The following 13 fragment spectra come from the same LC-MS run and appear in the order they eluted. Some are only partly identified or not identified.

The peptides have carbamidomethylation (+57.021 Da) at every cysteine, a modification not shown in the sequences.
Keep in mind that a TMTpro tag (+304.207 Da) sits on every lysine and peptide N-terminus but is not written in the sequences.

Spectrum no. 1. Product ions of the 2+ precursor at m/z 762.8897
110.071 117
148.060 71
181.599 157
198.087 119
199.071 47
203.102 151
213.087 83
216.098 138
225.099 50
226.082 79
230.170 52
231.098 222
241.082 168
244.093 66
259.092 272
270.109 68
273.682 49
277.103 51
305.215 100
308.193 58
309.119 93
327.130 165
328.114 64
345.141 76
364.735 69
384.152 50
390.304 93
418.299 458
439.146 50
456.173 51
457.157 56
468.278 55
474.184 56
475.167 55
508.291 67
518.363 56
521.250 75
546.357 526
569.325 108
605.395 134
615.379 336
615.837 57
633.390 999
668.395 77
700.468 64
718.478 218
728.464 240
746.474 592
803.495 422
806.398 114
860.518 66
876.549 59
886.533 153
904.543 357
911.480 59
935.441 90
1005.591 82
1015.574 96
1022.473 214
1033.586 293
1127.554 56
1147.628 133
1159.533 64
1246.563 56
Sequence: LQSIGTENTEE
Chance of being right: 0.99
Ions assigned: {"y1": 148.060, "internal QS-H2O": 198.087, "internal TE-CO": 203.102, "internal TE-H2O": 213.087, "internal QS": 216.098, "internal EN-H2O": 226.082, "internal TE": 231.098, "internal EN": 244.093, "y2-H2O": 259.092, "y2": 277.103, "intact tag": 305.215, "internal TEN-H2O": 327.130, "internal TEN": 345.141, "a1": 390.304, "b1": 418.299, "y4-H2O": 474.184, "y4-NH3": 475.167, "a2": 518.363, "b2": 546.357, "a3": 605.395, "b3-H2O": 615.379, "b3": 633.390, "a4": 718.478, "b4-H2O": 728.464, "b4": 746.474, "b5": 803.495, "a6": 876.549, "b6-H2O": 886.533, "b6": 904.543, "a7": 1005.591, "b7-H2O": 1015.574, "b7": 1033.586, "b8": 1147.628}

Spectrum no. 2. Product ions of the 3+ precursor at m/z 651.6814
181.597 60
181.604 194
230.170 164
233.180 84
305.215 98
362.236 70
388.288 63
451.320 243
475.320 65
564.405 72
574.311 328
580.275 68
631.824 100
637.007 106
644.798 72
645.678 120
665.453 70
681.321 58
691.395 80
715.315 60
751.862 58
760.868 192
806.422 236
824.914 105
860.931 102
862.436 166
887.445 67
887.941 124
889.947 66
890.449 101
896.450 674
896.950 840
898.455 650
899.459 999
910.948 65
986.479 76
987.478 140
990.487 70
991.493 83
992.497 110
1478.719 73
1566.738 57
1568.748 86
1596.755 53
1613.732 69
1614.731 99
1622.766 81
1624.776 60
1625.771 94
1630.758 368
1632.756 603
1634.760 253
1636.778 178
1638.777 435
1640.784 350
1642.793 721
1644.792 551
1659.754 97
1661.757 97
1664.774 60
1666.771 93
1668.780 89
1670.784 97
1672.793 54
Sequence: GLSEDTTEETLK and a sodium ion in place of a proton (+21.982 Da), position not fixed by the fragments
Chance of being right: 0.40
Ions assigned: {"intact tag": 305.215, "b1": 362.236, "y1": 451.320, "b2": 475.320, "y2": 564.405, "y7++": 574.311, "y8++": 631.824, "prec-H2O+++": 645.678, "y3": 665.453, "b4": 691.395, "b5": 806.422, "y10": 1478.719}

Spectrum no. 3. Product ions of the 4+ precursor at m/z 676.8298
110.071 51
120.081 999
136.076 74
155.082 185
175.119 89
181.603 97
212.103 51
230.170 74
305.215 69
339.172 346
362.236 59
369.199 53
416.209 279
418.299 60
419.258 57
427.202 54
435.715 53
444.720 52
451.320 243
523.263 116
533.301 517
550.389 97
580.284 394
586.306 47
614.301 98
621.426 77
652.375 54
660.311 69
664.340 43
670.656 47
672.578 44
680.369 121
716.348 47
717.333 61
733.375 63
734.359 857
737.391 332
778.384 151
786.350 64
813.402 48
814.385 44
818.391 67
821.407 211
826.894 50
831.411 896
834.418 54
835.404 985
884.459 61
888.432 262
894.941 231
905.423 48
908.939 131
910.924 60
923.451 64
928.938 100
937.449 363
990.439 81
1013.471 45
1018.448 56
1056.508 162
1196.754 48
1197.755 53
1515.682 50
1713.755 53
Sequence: GGNFGFGDSR(+28.03)GGGGNFGPGPGSNFR
Chance of being right: 0.85
Ions assigned: {"immonium F": 120.081, "internal GP": 155.082, "y1": 175.119, "internal GPG": 212.103, "intact tag": 305.215, "y6++": 339.172, "b1": 362.236, "y8++": 416.209, "b2": 419.258, "y9-H2O++": 435.715, "y9++": 444.720, "y4": 523.263, "b3": 533.301, "y5": 580.284, "a4": 652.375, "y6-NH3": 660.311, "b10++": 664.340, "prec-NH3++++": 672.578, "b4": 680.369, "y7-H2O": 716.348, "y7-NH3": 717.333, "y7": 734.359, "b5": 737.391, "b14++": 778.384, "y8-H2O": 813.402, "y8-NH3": 814.385, "b15-NH3++": 826.894, "y8": 831.411, "b15++": 835.404, "b6": 884.459, "y9": 888.432, "b16++": 908.939, "y19++": 910.924, "b17-NH3++": 928.938, "b17++": 937.449, "b8": 1056.508}

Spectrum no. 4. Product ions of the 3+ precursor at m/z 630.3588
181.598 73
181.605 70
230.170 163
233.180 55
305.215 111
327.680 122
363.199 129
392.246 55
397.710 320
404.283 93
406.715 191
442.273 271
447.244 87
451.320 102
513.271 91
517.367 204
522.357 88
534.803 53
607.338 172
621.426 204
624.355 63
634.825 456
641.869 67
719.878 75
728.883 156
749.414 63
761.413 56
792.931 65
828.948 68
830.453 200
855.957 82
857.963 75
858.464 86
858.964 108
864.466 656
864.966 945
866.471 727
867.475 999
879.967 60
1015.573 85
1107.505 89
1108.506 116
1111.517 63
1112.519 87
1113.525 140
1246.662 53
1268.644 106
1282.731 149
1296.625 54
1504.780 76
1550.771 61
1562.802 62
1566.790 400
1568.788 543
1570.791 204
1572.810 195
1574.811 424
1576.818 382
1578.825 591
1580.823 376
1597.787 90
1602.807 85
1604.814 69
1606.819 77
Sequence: STNPGISIGDVAK, carrying a sodium ion in place of a proton (+21.982 Da) at an undetermined site
Chance of being right: 0.40
Ions assigned: {"intact tag": 305.215, "b1": 392.246, "y1": 451.320, "y2": 522.357, "b3": 607.338, "y3": 621.426, "prec-H2O+++": 624.355, "y10++": 641.869, "y12++": 749.414, "b5": 761.413, "y7": 1015.573, "b10": 1268.644, "y10": 1282.731}

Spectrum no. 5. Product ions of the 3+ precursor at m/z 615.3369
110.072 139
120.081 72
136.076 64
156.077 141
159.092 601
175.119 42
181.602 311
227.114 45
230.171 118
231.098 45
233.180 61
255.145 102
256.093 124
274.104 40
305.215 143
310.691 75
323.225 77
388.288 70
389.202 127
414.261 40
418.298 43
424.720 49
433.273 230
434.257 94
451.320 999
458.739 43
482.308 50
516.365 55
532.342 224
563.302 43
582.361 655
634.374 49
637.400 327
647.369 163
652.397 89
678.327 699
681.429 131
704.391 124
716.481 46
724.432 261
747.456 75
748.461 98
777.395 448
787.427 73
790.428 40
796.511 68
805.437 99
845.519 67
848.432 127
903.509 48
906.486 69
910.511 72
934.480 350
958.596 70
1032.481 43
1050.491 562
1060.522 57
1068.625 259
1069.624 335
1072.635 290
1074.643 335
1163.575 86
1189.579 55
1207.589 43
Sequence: EEDVASDLVMK
Chance of being right: 0.99
Ions assigned: {"internal ASD-H2O": 256.093, "internal ASD": 274.104, "intact tag": 305.215, "b1": 434.257, "y1": 451.320, "b2": 563.302, "y2": 582.361, "b3": 678.327, "y3": 681.429, "b4": 777.395, "b5": 848.432, "b7-H2O": 1032.481, "b7": 1050.491, "b8": 1163.575}

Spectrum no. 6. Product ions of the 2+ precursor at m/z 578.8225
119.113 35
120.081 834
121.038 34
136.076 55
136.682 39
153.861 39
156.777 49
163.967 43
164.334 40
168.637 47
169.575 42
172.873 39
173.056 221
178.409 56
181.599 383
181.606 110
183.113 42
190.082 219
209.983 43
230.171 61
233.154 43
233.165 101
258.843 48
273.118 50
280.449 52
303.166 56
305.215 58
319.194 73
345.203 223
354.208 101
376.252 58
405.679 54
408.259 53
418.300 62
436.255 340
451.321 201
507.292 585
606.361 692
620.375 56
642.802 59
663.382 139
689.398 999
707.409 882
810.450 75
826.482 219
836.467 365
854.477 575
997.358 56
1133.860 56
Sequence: MAVTFIGN
Chance of being right: 0.99
Ions assigned: {"immonium F": 120.081, "y2-NH3": 173.056, "y2": 190.082, "y3": 303.166, "intact tag": 305.215, "a1": 408.259, "b1": 436.255, "b2": 507.292, "b3": 606.361, "b4-H2O": 689.398, "b4": 707.409, "a5": 826.482, "b5-H2O": 836.467, "b5": 854.477}

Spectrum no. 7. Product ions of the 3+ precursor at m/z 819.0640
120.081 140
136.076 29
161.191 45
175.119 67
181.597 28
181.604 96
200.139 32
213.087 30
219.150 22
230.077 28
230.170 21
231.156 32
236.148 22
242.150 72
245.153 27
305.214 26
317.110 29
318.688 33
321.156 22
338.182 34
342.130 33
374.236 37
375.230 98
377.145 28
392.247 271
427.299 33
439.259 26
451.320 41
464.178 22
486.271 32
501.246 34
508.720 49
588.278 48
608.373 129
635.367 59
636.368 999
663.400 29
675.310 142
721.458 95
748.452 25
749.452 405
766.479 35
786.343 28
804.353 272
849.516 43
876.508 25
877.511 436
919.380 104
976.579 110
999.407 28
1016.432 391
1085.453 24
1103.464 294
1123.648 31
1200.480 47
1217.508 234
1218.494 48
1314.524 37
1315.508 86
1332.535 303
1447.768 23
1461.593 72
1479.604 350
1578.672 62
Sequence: SPFLQVFN(+0.98)NSPDESSYYR
Chance of being right: 0.75
Next best: SPFLQVFNN(+0.98)SPDESSYYR [0.25]
Ions assigned for the leading candidate: {"immonium F": 120.081, "immonium Y": 136.076, "y1": 175.119, "internal PD": 213.087, "internal N(+0.98)N": 230.077, "internal LQ": 242.150, "intact tag": 305.214, "internal N(+0.98)NS": 317.110, "y2-NH3": 321.156, "y2": 338.182, "internal PDE": 342.130, "internal FN(+0.98)N": 377.145, "b1": 392.247, "internal FN(+0.98)NS": 464.178, "internal PFLQ": 486.271, "y3": 501.246, "y8++": 508.720, "y4": 588.278, "a3": 608.373, "b3": 636.368, "y5": 675.310, "a4": 721.458, "b4": 749.452, "y6-H2O": 786.343, "y6": 804.353, "a5": 849.516, "b5": 877.511, "y7": 919.380, "b6": 976.579, "y8-NH3": 999.407, "y8": 1016.432, "y9-H2O": 1085.453, "y9": 1103.464, "b7": 1123.648, "y10-NH3": 1200.480, "y10": 1217.508, "y11-H2O": 1314.524, "y11-NH3": 1315.508, "y11": 1332.535, "y12-H2O": 1461.593, "y12": 1479.604, "y13": 1578.672}

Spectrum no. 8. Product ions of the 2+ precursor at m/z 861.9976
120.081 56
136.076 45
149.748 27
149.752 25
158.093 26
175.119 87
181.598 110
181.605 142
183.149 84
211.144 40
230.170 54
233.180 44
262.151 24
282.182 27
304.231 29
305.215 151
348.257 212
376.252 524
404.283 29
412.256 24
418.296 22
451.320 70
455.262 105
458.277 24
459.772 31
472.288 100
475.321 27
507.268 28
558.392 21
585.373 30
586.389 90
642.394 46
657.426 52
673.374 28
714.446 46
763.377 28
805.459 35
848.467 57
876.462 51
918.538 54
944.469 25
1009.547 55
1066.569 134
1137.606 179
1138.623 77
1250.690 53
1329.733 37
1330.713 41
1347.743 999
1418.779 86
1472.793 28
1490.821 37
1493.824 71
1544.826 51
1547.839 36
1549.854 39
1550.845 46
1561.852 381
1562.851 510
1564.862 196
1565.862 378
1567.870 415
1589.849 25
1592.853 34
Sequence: APLAGFGYGLPISR
Chance of being right: 0.99
Ions assigned: {"immonium F": 120.081, "immonium Y": 136.076, "y1-NH3": 158.093, "y1": 175.119, "internal PL-CO": 183.149, "internal PL": 211.144, "y2": 262.151, "internal PLA": 282.182, "intact tag": 305.215, "a1": 348.257, "b1": 376.252, "y4-NH3": 455.262, "y4": 472.288, "a3": 558.392, "y5": 585.373, "b3": 586.389, "y6": 642.394, "b4": 657.426, "b5": 714.446, "y7": 805.459, "b7": 918.538, "y9": 1009.547, "y10": 1066.569, "y11": 1137.606, "b9": 1138.623, "y12": 1250.690, "y13-H2O": 1329.733, "y13-NH3": 1330.713, "y13": 1347.743}

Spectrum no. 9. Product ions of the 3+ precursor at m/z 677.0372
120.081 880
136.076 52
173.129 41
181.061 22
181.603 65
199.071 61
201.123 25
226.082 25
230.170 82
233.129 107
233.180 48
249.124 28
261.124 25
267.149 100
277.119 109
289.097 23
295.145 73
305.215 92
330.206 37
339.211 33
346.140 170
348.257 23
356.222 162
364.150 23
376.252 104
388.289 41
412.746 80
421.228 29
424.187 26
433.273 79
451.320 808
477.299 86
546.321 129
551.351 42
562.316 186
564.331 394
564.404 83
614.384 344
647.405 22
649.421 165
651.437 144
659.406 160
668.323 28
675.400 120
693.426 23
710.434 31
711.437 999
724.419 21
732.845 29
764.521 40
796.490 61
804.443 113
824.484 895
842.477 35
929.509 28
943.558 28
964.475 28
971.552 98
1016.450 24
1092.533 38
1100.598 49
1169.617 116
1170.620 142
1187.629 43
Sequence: ATSIFFESMPYK
Chance of being right: 0.99
Ions assigned: {"immonium F": 120.081, "immonium Y": 136.076, "internal SI-CO": 173.129, "internal SI": 201.123, "internal PY-CO": 233.129, "internal FE-CO": 249.124, "internal PY": 261.124, "internal FF-CO": 267.149, "internal FE": 277.119, "internal FF": 295.145, "intact tag": 305.215, "internal FES-H2O": 346.140, "a1": 348.257, "y3++": 356.222, "internal FES": 364.150, "b1": 376.252, "internal FFE": 424.187, "y1": 451.320, "b2": 477.299, "b3-H2O": 546.321, "b3": 564.331, "y2": 614.384, "b4-H2O": 659.406, "y3-H2O": 693.426, "y3": 711.437, "a5": 796.490, "b5": 824.484, "y4": 842.477, "y5": 929.509, "a6": 943.558, "b6": 971.552, "b7": 1100.598, "b8-H2O": 1169.617, "b8-H2O M+1": 1170.620, "b8": 1187.629}

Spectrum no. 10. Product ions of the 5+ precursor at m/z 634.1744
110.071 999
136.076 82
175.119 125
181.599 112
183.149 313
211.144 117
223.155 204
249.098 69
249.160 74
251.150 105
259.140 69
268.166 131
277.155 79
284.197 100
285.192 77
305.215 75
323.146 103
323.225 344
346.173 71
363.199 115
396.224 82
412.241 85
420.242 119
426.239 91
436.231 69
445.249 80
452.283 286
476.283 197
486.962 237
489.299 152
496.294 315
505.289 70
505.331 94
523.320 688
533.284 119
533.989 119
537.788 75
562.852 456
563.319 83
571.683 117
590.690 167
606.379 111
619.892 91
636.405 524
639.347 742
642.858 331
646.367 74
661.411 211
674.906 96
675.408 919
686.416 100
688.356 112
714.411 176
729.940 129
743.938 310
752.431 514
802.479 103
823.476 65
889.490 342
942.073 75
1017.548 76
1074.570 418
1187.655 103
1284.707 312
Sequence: FRFALPSPQHILGLPIGQHIYLSTR picked at isotope +1
Chance of being right: 0.85
Ions assigned: {"immonium H": 110.071, "immonium Y": 136.076, "y1": 175.119, "y2-NH3": 259.140, "internal GLP": 268.166, "internal ILG": 284.197, "intact tag": 305.215, "internal GQH": 323.146, "y3-NH3": 346.173, "y3": 363.199, "internal PIGQ": 396.224, "internal IGQH": 436.231, "y7++": 445.249, "b1": 452.283, "y4": 476.283, "internal PIGQH": 533.284, "y9++": 537.788, "y5": 639.347, "y11++": 642.858, "internal PQHILG": 646.367, "y6": 752.431, "y7": 889.490, "y8": 1017.548, "y9": 1074.570, "y10": 1187.655, "y11": 1284.707}

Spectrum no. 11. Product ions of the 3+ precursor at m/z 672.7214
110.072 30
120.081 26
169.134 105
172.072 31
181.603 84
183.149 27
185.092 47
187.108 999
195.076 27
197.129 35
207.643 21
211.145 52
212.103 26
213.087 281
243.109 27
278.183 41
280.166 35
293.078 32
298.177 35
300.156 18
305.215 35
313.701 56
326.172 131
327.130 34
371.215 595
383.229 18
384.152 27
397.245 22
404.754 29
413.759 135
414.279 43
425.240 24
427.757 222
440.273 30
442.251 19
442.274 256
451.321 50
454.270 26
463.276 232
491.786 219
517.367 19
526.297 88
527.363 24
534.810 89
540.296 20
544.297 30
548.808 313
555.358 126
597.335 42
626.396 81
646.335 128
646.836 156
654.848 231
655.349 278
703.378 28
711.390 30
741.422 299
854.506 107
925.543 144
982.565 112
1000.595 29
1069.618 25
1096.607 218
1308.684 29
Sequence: HIADLAGNPDLVLPVPA
Chance of being right: 0.99
Ions assigned: {"immonium H": 110.072, "internal PV-CO": 169.134, "internal GN": 172.072, "internal LP-CO": 183.149, "internal PD-CO": 185.092, "y2": 187.108, "internal PV": 197.129, "internal LP": 211.145, "internal NP": 212.103, "internal PD": 213.087, "internal AGN": 243.109, "b2++": 278.183, "internal IAD": 300.156, "intact tag": 305.215, "b3++": 313.701, "internal PDL": 326.172, "internal NPD": 327.130, "b4++": 371.215, "y4": 383.229, "internal GNPD": 384.152, "a1": 414.279, "internal PDLV": 425.240, "b5++": 427.757, "b1": 442.274, "b6-H2O++": 454.270, "b6++": 463.276, "b7++": 491.786, "a2": 527.363, "b8-NH3++": 540.296, "b8++": 548.808, "b2": 555.358, "b9++": 597.335, "b3": 626.396, "b10-NH3++": 646.335, "b10-NH3++ M+1": 646.836, "b10++": 654.848, "b10++ M+1": 655.349, "b11++": 711.390, "b4": 741.422, "b5": 854.506, "b6": 925.543, "b7": 982.565, "b8": 1096.607, "b10": 1308.684}

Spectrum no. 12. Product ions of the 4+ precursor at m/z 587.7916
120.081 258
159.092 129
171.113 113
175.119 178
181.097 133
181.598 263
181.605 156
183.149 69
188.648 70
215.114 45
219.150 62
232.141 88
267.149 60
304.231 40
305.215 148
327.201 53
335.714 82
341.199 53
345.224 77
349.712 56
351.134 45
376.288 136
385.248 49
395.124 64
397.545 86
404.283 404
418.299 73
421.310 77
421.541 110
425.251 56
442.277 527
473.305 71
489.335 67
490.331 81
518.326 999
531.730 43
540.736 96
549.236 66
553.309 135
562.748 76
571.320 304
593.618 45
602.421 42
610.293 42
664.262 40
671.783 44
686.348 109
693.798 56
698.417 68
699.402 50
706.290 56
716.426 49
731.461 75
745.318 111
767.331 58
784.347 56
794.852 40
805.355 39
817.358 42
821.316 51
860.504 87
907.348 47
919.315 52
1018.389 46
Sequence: VNPTVFFDITADDEPLGR, carrying a calcium ion in place of two protons (+37.947 Da) at an undetermined site
Chance of being right: 0.90
Ions assigned: {"immonium F": 120.081, "internal LG": 171.113, "y1": 175.119, "y2-NH3": 215.114, "y2": 232.141, "intact tag": 305.215, "y3": 345.224, "a1": 376.288, "b1": 404.283, "y4-NH3": 425.251, "y4": 442.277, "a2": 490.331, "b2": 518.326, "y5-H2O": 553.309, "y10++": 562.748, "y5": 571.320, "y6": 686.348, "y12++": 693.798, "b4-H2O": 698.417, "b4-NH3": 699.402, "b4": 716.426, "y13++": 767.331, "y7-H2O": 821.316}

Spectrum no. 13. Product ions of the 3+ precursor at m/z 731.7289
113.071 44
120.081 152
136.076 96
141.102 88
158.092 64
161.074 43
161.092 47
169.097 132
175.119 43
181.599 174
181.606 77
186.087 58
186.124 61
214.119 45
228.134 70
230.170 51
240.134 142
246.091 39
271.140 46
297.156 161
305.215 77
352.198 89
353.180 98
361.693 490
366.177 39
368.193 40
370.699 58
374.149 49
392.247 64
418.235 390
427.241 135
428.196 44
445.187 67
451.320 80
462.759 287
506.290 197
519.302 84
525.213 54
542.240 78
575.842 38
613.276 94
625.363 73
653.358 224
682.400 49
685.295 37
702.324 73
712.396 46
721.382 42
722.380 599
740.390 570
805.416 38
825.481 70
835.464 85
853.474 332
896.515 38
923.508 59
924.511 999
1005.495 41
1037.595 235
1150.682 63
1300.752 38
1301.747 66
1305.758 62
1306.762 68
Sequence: SNFSLAILNVGAPAAGMNAA
Chance of being right: 0.99
Ions assigned: {"immonium F": 120.081, "internal AP-CO": 141.102, "internal NA-CO": 158.092, "y2": 161.092, "internal AP": 169.097, "internal NA": 186.087, "internal NV-CO": 186.124, "internal NV": 214.119, "internal LN": 228.134, "internal APA": 240.134, "internal MN": 246.091, "internal NVG": 271.140, "internal GAPA": 297.156, "intact tag": 305.215, "internal AGMN": 374.149, "b1": 392.247, "internal PAAGM": 428.196, "b2": 506.290, "internal PAAGMN": 542.240, "a3": 625.363, "b3": 653.358, "y8-NH3": 685.295, "y8": 702.324, "a4": 712.396, "b4-H2O": 722.380, "b4": 740.390, "a5": 825.481, "b5-H2O": 835.464, "b5": 853.474, "a6": 896.515, "b6": 924.511, "b7": 1037.595, "b8": 1150.682}

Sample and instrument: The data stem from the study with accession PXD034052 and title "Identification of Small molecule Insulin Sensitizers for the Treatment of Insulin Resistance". The sample was taken from Mus musculus. Recorded for this sample: multiplex: pooled TMTpro-16plex channels of mixed experimental conditions. The protease used was trypsin. Fragmentation: HCD; instrument: Orbitrap Eclipse.